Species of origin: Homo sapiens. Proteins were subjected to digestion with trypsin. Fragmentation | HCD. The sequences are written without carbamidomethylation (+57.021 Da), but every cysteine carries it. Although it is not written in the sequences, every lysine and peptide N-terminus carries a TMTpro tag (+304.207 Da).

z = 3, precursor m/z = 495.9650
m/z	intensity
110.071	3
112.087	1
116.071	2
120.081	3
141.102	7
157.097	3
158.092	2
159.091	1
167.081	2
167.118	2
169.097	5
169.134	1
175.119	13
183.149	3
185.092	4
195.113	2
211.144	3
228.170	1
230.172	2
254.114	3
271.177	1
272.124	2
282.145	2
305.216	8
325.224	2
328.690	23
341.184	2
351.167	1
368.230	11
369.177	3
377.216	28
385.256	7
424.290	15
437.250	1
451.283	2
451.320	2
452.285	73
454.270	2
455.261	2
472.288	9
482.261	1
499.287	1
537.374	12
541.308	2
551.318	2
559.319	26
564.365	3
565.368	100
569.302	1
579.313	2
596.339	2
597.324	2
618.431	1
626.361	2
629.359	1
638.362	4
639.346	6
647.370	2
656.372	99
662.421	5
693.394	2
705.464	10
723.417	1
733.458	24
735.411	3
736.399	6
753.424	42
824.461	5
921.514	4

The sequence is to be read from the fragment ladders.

For the precursor at m/z 495.9650 in charge state 3+, the neutral mass is 1484.873 Da.

Series: y; read from: C-terminus; start: water plus a proton (19.018):
y1 175.119: +156.101 = R
y3 385.256: +210.137 = a gap that may be L/I + P (this step gives no order)
y4 472.288: +87.032 = S
y5 559.319: +87.031 = S
y6 656.372: +97.053 = P
y7 753.424: +97.052 = P
y8 824.461: +71.037 = A
y9 921.514: +97.053 = P
Last y ion to whole peptide (MH+): 564.37 = a gap that may be F + L/I, after taking off the terminal +304.21 (this step gives no order)

b ions: N-terminus first, starting mass one proton (1.007):
b1 452.285: +451.278 = F with the terminal +304.21
b2 565.368: +113.083 = L/I
b3 662.421: +97.053 = P
b4 733.458: +71.037 = A

Together the steps give FLPAPPSS[gap 210.137]R, with each open stretch written as its mass. Any L could be I.

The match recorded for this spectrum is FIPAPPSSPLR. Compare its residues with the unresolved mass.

PL accounts for the 210.137 gap (calc. 210.137).
Total: 1484.868 Da calculated, 1484.873 Da from the precursor.

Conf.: almost certain, 99%
Explained peaks: 175.119 (y1+), 385.256 (y3+), 472.288 (y4+), 559.319 (y5+), 656.372 (y6+), 328.690 (y6++), 753.424 (y7+), 377.216 (y7++), 824.461 (y8+), 921.514 (y9+), 452.285 (b1+), 565.368 (b2+), 662.421 (b3+), 733.458 (b4+), 158.092 (y1-NH3+), 271.177 (y2-NH3+), 368.230 (y3-NH3+), 455.261 (y4-NH3+), 541.308 (y5-H2O+), 638.362 (y6-H2O+), 639.346 (y6-NH3+), 735.411 (y7-H2O+), 736.399 (y7-NH3+), 424.290 (a1+), 537.374 (a2+), 705.464 (a4+), 141.102 (internal PA-CO), 157.097 (internal PS-CO), 167.081 (internal PS-H2O), 167.118 (internal PP-CO), 169.097 (internal PA), 183.149 (internal IP-CO), 185.092 (internal PS), 195.113 (internal PP), 211.144 (internal IP), 254.114 (internal PSS-H2O), 272.124 (internal PSS), 282.145 (internal PPS), 369.177 (internal PPSS), 482.261 (internal PSSPL), 579.313 (internal PPSSPL), 112.087 (immonium R-NH3), 120.081 (immonium F), 305.216 (tag ion)